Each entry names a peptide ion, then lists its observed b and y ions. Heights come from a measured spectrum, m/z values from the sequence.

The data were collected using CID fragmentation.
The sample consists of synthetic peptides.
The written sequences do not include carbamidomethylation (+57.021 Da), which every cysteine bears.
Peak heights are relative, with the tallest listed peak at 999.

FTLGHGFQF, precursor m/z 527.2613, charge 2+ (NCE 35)
- mz:444.722 int:999 [b8^2+]
- mz:888.436 int:867 [b8]
- mz:805.399 int:506 [y7]
- mz:760.378 int:375 [b7]
- mz:166.086 int:246 [y1]
- mz:249.123 int:234 [b2]
- mz:692.315 int:207 [y6]
- mz:294.145 int:134 [y2]
- mz:403.203 int:114 [y7^2+]
- mz:556.288 int:99 [b5]
- mz:362.207 int:78 [b3]
- mz:380.692 int:67 [b7^2+]
- mz:906.447 int:59 [y8]
- mz:453.727 int:53 [y8^2+]
- mz:613.309 int:42 [b6]
- mz:498.235 int:40 [y4]
- mz:635.294 int:32 [y5]
- mz:441.213 int:22 [y3]
- mz:419.229 int:10 [b4]
- mz:318.150 int:4 [y5^2+]
- mz:307.158 int:3 [b6^2+]

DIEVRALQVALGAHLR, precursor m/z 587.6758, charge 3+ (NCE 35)
- mz:553.320 int:999 [y5]
- mz:766.955 int:638 [y14^2+]
- mz:666.405 int:588 [y6]
- mz:737.412 int:428 [b14^2+]
- mz:737.442 int:428 [y7]
- mz:925.510 int:278 [b8]
- mz:702.433 int:203 [y13^2+]
- mz:496.299 int:175 [y4]
- mz:1095.616 int:173 [b10]
- mz:548.311 int:154 [b10^2+]
- mz:836.510 int:133 [y8]
- mz:425.262 int:124 [y3]
- mz:793.954 int:114 [b15^2+]
- mz:797.452 int:110 [b7]
- mz:633.364 int:100 [b12^2+]
- mz:1024.579 int:91 [b9]
- mz:369.224 int:70 [y7^2+]
- mz:668.883 int:63 [b13^2+]
- mz:277.164 int:59 [y5^2+]
- mz:684.367 int:59 [b6]
- mz:229.118 int:57 [b2]
- mz:539.330 int:54 [y10^2+]
- mz:288.203 int:47 [y2]
- mz:457.229 int:44 [b4]
- mz:604.854 int:41 [b11^2+]
- mz:358.161 int:39 [b3]
- mz:399.229 int:39 [b7^2+]
- mz:652.899 int:37 [y12^2+]
- mz:613.330 int:36 [b5]
- mz:418.759 int:31 [y8^2+]
- mz:964.569 int:26 [y9]
- mz:213.135 int:26 [y3^2+]
- mz:175.119 int:25 [y1]
- mz:1208.700 int:23 [b11]
- mz:482.788 int:18 [y9^2+]
- mz:574.849 int:18 [y11^2+]
- mz:248.653 int:15 [y4^2+]
- mz:1336.758 int:11 [b13]
- mz:342.687 int:11 [b6^2+]
- mz:823.497 int:9 [y15^2+]
- mz:1265.721 int:5 [b12]
- mz:1077.653 int:4 [y10]
- mz:333.706 int:3 [y6^2+]
- mz:307.169 int:2 [b5^2+]
- mz:1148.690 int:1 [y11]
- mz:1304.791 int:1 [y12]
- mz:1403.859 int:1 [y13]

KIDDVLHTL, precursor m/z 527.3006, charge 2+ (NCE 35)
- mz:461.753 int:999 [b8^2+]
- mz:483.293 int:518 [y4]
- mz:411.229 int:452 [b7^2+]
- mz:821.452 int:405 [b7]
- mz:812.415 int:359 [y7]
- mz:925.499 int:302 [y8]
- mz:684.393 int:286 [b6]
- mz:472.240 int:252 [b4]
- mz:233.150 int:195 [y2]
- mz:370.208 int:182 [y3]
- mz:582.361 int:181 [y5]
- mz:697.388 int:115 [y6]
- mz:357.213 int:90 [b3]
- mz:571.309 int:77 [b5]
- mz:242.150 int:57 [y4^2+]
- mz:242.186 int:57 [b2]
- mz:922.499 int:9 [b8]
- mz:406.711 int:6 [y7^2+]
- mz:342.700 int:2 [b6^2+]
- mz:349.198 int:1 [y6^2+]

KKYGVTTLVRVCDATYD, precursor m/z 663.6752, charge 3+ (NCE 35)
- mz:846.959 int:999 [b15^2+]
- mz:928.490 int:285 [b16^2+]
- mz:796.435 int:244 [b14^2+]
- mz:297.108 int:130 [y2]
- mz:703.403 int:77 [b12^2+]
- mz:760.916 int:70 [b13^2+]
- mz:623.388 int:57 [b11^2+]
- mz:573.853 int:56 [b10^2+]
- mz:930.962 int:42 [y16^2+]
- mz:843.319 int:32 [y7]
- mz:606.290 int:29 [y10^2+]
- mz:866.914 int:27 [y15^2+]
- mz:584.220 int:25 [y5]
- mz:398.156 int:19 [y3]
- mz:576.350 int:19 [b5]
- mz:446.269 int:17 [b8^2+]
- mz:469.193 int:17 [y4]
- mz:744.250 int:17 [y6]
- mz:495.803 int:16 [b9^2+]
- mz:891.530 int:16 [b8]
- mz:999.420 int:9 [y8]
- mz:1098.488 int:8 [y9]
- mz:778.446 int:7 [b7]
- mz:707.338 int:7 [y12^2+]
- mz:990.598 int:7 [b9]
- mz:477.282 int:6 [b4]
- mz:656.814 int:6 [y11^2+]
- mz:500.214 int:5 [y8^2+]
- mz:677.398 int:5 [b6]
- mz:1146.699 int:4 [b10]
- mz:339.203 int:4 [b6^2+]
- mz:785.383 int:4 [y14^2+]
- mz:257.197 int:3 [b2]
- mz:420.261 int:3 [b3]
- mz:239.145 int:2 [b4^2+]
- mz:1211.573 int:1 [y10]
- mz:1312.620 int:1 [y11]
- mz:1512.736 int:1 [y13]
- mz:1245.768 int:1 [b11]

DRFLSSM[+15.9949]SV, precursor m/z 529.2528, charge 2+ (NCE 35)
- mz:470.713 int:999 [b8^2+]
- mz:853.387 int:859 [b7]
- mz:619.320 int:590 [b5]
- mz:439.186 int:496 [y4]
- mz:205.118 int:356 [y2]
- mz:419.204 int:321 [b3]
- mz:940.419 int:294 [b8]
- mz:786.370 int:264 [y7]
- mz:272.135 int:260 [b2]
- mz:352.154 int:227 [y3]
- mz:706.352 int:212 [b6]
- mz:427.197 int:107 [b7^2+]
- mz:532.288 int:103 [b4]
- mz:639.302 int:71 [y6]
- mz:942.471 int:4 [y8]
- mz:266.648 int:4 [b4^2+]
- mz:310.164 int:2 [b5^2+]

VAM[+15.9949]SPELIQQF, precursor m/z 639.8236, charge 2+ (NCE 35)
- mz:857.444 int:999 [b8]
- mz:422.203 int:570 [y3]
- mz:405.180 int:360 [b4]
- mz:631.276 int:309 [b6]
- mz:535.287 int:302 [y4]
- mz:744.360 int:300 [b7]
- mz:985.502 int:281 [b9]
- mz:294.145 int:157 [y2]
- mz:874.467 int:152 [y7]
- mz:1113.561 int:79 [b10]
- mz:648.372 int:78 [y5]
- mz:961.499 int:65 [y8]
- mz:318.148 int:31 [b3]
- mz:777.414 int:8 [y6]
- mz:502.233 int:8 [b5]
- mz:1108.534 int:2 [y9]
- mz:1179.571 int:1 [y10]

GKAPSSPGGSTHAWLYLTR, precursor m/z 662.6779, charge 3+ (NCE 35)
- mz:900.955 int:999 [y17^2+]
- mz:729.878 int:256 [y13^2+]
- mz:851.477 int:131 [y6]
- mz:816.910 int:130 [y15^2+]
- mz:773.394 int:118 [y14^2+]
- mz:568.278 int:104 [b13^2+]
- mz:652.841 int:82 [y11^2+]
- mz:922.515 int:77 [y7]
- mz:717.860 int:77 [b15^2+]
- mz:739.373 int:76 [b9]
- mz:552.314 int:74 [y4]
- mz:532.760 int:62 [b12^2+]
- mz:257.161 int:60 [b3]
- mz:625.330 int:50 [b7]
- mz:799.392 int:46 [b16^2+]
- mz:624.330 int:37 [y10^2+]
- mz:681.352 int:32 [y12^2+]
- mz:530.290 int:30 [y8^2+]
- mz:528.278 int:28 [b6]
- mz:855.934 int:26 [b17^2+]
- mz:389.251 int:23 [y3]
- mz:927.453 int:22 [b11]
- mz:906.457 int:22 [b18^2+]
- mz:826.405 int:17 [b10]
- mz:276.167 int:15 [y2]
- mz:682.352 int:15 [b8]
- mz:1059.573 int:15 [y8]
- mz:665.398 int:11 [y5]
- mz:464.230 int:11 [b11^2+]
- mz:1458.749 int:10 [y13]
- mz:1064.512 int:9 [b12]
- mz:441.246 int:8 [b5]
- mz:186.124 int:8 [b2]
- mz:370.190 int:7 [b9^2+]
- mz:426.242 int:6 [y6^2+]
- mz:1160.621 int:6 [y9]
- mz:354.214 int:6 [b4]
- mz:313.169 int:5 [b7^2+]
- mz:965.003 int:4 [y18^2+]
- mz:341.680 int:3 [b8^2+]
- mz:333.203 int:3 [y5^2+]
- mz:1247.653 int:3 [y10]
- mz:1361.696 int:2 [y12]
- mz:195.129 int:2 [y3^2+]
- mz:221.126 int:2 [b5^2+]
- mz:1304.675 int:1 [y11]
- mz:1545.781 int:1 [y14]
- mz:1321.628 int:1 [b14]

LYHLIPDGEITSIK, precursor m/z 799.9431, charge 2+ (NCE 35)
- mz:959.504 int:999 [y9]
- mz:640.382 int:479 [b5]
- mz:661.869 int:286 [y12^2+]
- mz:1072.589 int:247 [y10]
- mz:527.298 int:223 [b4]
- mz:414.214 int:143 [b3]
- mz:1185.672 int:116 [y11]
- mz:747.425 int:47 [y7]
- mz:743.401 int:26 [y13^2+]
- mz:852.461 int:13 [b7]
- mz:862.452 int:13 [y8]
- mz:561.361 int:11 [y5]
- mz:448.277 int:9 [y4]
- mz:1452.773 int:9 [b13]
- mz:1322.731 int:9 [y12]
- mz:1038.526 int:8 [b9]
- mz:737.434 int:7 [b6]
- mz:1151.609 int:7 [b10]
- mz:347.229 int:7 [y3]
- mz:670.348 int:6 [b12^2+]
- mz:576.308 int:5 [b10^2+]
- mz:626.832 int:5 [b11^2+]
- mz:1252.657 int:5 [b11]
- mz:726.890 int:5 [b13^2+]
- mz:690.403 int:4 [y6]
- mz:1339.689 int:3 [b12]
- mz:909.483 int:2 [b8]
- mz:480.256 int:2 [y9^2+]
- mz:277.155 int:2 [b2]
- mz:593.340 int:1 [y11^2+]
- mz:536.798 int:1 [y10^2+]
- mz:260.197 int:1 [y2]
- mz:374.216 int:1 [y7^2+]
- mz:455.245 int:1 [b8^2+]

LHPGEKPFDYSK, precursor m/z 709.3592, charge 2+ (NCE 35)
- mz:1167.568 int:999 [y10]
- mz:584.288 int:499 [y10^2+]
- mz:251.150 int:312 [b2]
- mz:1021.510 int:88 [b9]
- mz:234.145 int:87 [y2]
- mz:397.208 int:65 [y3]
- mz:652.817 int:59 [y11^2+]
- mz:756.356 int:56 [y6]
- mz:884.451 int:35 [y7]
- mz:1070.515 int:22 [y9]
- mz:636.306 int:18 [b11^2+]
- mz:534.267 int:16 [b5]
- mz:1184.573 int:15 [b10]
- mz:662.362 int:15 [b6]
- mz:1271.605 int:10 [b11]
- mz:512.235 int:8 [y4]
- mz:535.761 int:8 [y9^2+]
- mz:1013.494 int:8 [y8]
- mz:592.790 int:6 [b10^2+]
- mz:659.304 int:5 [y5]
- mz:906.483 int:3 [b8]
- mz:348.203 int:3 [b3]
- mz:511.259 int:3 [b9^2+]
- mz:405.224 int:3 [b4]
- mz:759.415 int:1 [b7]
- mz:380.211 int:1 [b7^2+]
- mz:331.685 int:1 [b6^2+]
- mz:507.251 int:1 [y8^2+]

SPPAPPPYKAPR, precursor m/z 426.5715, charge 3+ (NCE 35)
- mz:547.287 int:999 [b6]
- mz:547.311 int:999 [y10^2+]
- mz:463.266 int:79 [y8^2+]
- mz:185.092 int:73 [b2]
- mz:498.785 int:31 [y9^2+]
- mz:353.182 int:12 [b4]
- mz:282.145 int:6 [b3]
- mz:552.298 int:5 [b11^2+]
- mz:414.740 int:4 [y7^2+]
- mz:175.119 int:2 [y1]
- mz:343.209 int:2 [y3]
- mz:925.525 int:2 [y8]
- mz:828.473 int:1 [y7]
- mz:595.838 int:1 [y11^2+]
- mz:731.420 int:1 [y6]
- mz:471.304 int:1 [y4]
- mz:450.235 int:1 [b5]
- mz:272.172 int:1 [y2]
- mz:236.156 int:1 [y4^2+]
- mz:807.404 int:1 [b8]
- mz:634.367 int:1 [y5]
- mz:468.253 int:1 [b9^2+]
- mz:503.771 int:1 [b10^2+]
- mz:172.108 int:1 [y3^2+]
- mz:644.340 int:1 [b7]
- mz:996.562 int:1 [y9]